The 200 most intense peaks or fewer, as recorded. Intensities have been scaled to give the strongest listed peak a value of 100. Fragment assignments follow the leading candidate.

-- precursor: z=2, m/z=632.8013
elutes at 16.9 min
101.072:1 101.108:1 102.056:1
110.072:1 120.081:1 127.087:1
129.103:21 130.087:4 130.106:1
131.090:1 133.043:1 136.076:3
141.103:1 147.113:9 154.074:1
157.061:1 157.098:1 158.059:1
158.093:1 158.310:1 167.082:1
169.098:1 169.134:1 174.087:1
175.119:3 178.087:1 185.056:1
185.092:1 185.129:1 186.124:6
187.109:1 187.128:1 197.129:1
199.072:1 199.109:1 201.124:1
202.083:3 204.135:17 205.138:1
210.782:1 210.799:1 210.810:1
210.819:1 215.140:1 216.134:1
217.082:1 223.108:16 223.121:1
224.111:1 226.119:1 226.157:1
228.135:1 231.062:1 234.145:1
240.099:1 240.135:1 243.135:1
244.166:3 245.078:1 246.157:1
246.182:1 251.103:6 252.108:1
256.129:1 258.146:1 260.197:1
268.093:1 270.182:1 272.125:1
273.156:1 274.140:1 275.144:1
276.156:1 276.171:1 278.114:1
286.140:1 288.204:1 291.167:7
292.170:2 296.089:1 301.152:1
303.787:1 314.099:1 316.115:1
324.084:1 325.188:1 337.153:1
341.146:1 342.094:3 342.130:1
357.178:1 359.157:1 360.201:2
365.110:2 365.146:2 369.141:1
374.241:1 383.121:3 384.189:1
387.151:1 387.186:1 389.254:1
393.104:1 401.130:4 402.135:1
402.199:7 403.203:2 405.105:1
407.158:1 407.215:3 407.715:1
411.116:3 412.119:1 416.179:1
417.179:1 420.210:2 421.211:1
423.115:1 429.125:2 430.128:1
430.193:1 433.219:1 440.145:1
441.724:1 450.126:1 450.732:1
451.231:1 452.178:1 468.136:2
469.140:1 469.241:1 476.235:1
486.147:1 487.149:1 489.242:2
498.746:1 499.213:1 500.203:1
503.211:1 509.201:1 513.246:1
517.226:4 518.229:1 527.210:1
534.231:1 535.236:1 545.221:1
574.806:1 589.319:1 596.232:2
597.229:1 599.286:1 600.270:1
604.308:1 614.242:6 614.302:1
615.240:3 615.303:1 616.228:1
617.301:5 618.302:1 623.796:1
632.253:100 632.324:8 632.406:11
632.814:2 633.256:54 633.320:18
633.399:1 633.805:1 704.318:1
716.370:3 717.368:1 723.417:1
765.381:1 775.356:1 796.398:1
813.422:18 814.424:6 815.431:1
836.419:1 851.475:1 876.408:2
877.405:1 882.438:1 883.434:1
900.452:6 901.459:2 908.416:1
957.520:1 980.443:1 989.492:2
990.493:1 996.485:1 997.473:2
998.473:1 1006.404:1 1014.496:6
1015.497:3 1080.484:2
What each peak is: y1 (175.119); y2 (246.157); y3 (360.201); y4 (489.242); y5 (617.301); y6 (716.370); y7 (813.422); y7²⁺ (407.215); y8 (900.452); y8²⁺ (450.732); y9 (1014.496); b2 (251.103); b3 (365.146); b4 (452.178); y1-NH3 (158.093); y5-H2O (599.286); y5-NH3 (600.270); y7-NH3 (796.398); y8-H2O (882.438); y8-H2O²⁺ (441.724); y9-H2O (996.485); y9-NH3 (997.473); y9-H2O²⁺ (498.746); a2 (223.108); a3 (337.153); parent-H2O²⁺ (623.796); PVQ internal (325.188); VQE internal (357.178); imm Q (101.072); imm E (102.056); imm Y (136.076); a2 isotope (224.111); b2 isotope (252.108); y7²⁺ isotope (407.715); y5 isotope (618.302); y6 isotope (717.368); y7 isotope (814.424); y7 2nd isotope (815.431); y8-H2O isotope (883.434); y8 isotope (901.459); y9-NH3 isotope (998.473); y9 isotope (1015.497)
Best hit: SYNSPVQENAR
Match confidence: 0.99
Elemental formula: C52H81N17O20
Theoretical neutral mass: 1263.5844 Da
Bonds covered: 9 of 10
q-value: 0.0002
Measured neutral mass: 1263.588 Da
Residues the ladder does not order: S1-Y2

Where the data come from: The sample was obtained from Actinia fragacea. Sample conditions: extract: SDT buffer protein extract, trypsin digest. The enzyme used for digestion was trypsin. Instrument = Q Exactive HF; fragmentation = HCD.